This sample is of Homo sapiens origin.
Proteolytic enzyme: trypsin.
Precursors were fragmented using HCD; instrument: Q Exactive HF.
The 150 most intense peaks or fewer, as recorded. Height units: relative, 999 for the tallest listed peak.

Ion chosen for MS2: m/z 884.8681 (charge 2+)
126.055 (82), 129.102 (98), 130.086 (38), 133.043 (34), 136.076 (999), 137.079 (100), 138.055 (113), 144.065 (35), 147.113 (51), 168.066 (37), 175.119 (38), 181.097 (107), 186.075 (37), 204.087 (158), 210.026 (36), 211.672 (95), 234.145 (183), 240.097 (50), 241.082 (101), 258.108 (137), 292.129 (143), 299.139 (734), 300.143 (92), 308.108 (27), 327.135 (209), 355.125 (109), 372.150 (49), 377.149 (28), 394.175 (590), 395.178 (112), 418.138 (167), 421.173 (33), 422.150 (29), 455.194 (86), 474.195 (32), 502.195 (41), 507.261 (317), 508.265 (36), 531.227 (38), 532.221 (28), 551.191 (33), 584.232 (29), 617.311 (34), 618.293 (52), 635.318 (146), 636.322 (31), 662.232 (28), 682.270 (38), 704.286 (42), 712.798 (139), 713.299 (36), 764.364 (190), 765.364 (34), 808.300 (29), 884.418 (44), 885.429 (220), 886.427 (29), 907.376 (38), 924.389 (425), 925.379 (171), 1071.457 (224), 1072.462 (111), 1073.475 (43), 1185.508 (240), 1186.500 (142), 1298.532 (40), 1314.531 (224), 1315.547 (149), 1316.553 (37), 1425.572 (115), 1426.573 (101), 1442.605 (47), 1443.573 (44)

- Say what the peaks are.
  147.113 → y1
234.145 → y2
394.175 → y3
507.261 → y4
635.318 → y5
764.364 → y6
924.389 → y7
1071.457 → y8
1185.508 → y9
1314.531 → y10
1442.605 → y11
327.135 → b2
455.194 → b3
584.232 → b4
129.102 → y1-H2O
130.086 → y1-NH3
377.149 → y3-NH3
617.311 → y5-H2O
618.293 → y5-NH3
907.376 → y7-NH3
1425.572 → y11-NH3
712.798 → y11-H2O²⁺
299.139 → a2
240.097 → internal QE-H2O
258.108 → internal QE
292.129 → internal YQ
308.108 → internal FC[Carbamidomethyl]
372.150 → internal QEN
418.138 → internal C[Carbamidomethyl]EQ
421.173 → internal YQE
422.150 → internal NFC[Carbamidomethyl]
531.227 → internal C[Carbamidomethyl]EQI
551.191 → internal ENFC[Carbamidomethyl]
133.043 → immonium C(cam)
136.076 → immonium Y
137.079 → immonium Y+i
300.143 → a2+i
395.178 → y3+i
508.265 → y4+i
636.322 → y5+i
713.299 → y11-H2O²⁺+i
765.364 → y6+i
1072.462 → y8+i
1073.475 → y8+2i
1426.573 → y11-NH3+i

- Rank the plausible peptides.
  1) YYQENFC[Carbamidomethyl]EQIC[Carbamidomethyl]SK (confident)

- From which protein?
  Complement component C6 (C6, P13671), residues 55 to 67.

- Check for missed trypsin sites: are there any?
  Missed cleavages: none.

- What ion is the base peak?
  m/z 136.076 is labelled immonium Y, which refers to the immonium ion of tyrosine.